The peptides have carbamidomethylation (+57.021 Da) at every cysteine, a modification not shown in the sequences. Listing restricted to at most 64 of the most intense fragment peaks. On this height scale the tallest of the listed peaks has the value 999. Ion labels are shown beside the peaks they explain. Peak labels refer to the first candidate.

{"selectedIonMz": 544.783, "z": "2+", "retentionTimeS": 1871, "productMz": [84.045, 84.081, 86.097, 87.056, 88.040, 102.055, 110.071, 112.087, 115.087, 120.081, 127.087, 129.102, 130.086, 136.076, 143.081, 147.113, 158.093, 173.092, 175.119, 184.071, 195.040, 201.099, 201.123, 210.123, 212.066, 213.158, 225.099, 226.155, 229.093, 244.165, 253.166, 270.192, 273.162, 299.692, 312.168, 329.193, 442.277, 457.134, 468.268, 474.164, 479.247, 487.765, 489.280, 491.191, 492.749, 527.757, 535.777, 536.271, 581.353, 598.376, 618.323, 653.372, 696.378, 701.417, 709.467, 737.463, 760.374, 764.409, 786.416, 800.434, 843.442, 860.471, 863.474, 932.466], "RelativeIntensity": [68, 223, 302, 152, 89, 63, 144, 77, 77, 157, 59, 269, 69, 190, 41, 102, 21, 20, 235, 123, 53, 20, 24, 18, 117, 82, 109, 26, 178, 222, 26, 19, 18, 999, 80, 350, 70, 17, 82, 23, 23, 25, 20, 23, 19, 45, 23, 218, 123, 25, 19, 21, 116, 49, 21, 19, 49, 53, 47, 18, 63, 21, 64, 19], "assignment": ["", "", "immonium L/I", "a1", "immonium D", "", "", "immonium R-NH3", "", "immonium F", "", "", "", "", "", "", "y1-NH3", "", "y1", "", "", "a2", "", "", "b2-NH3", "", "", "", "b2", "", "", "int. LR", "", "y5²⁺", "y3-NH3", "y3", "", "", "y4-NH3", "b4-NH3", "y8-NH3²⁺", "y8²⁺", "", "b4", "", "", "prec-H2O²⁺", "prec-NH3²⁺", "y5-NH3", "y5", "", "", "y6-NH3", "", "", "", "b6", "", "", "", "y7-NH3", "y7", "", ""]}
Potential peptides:
* NNFDLRPGR (prob. 0.99)
Mods: none | Molecular formula: C46H73N17O14 | Calculated mass: 1087.5523 Da | Matched intensity: 59% | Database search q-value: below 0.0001 | From protein: S-adenosylmethionine synthase (DPMN_024154, A0A9D4RC16) | Residues: 371-379 | Taxon: Dreissena polymorpha | Neutral mass: 1087.551 Da | Stretches of unproven order: F3-D4, L5-R6, P7-G8

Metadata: Derived from Dreissena polymorpha. Proteolysis was carried out with trypsin. Instrument of acquisition: Q Exactive HF.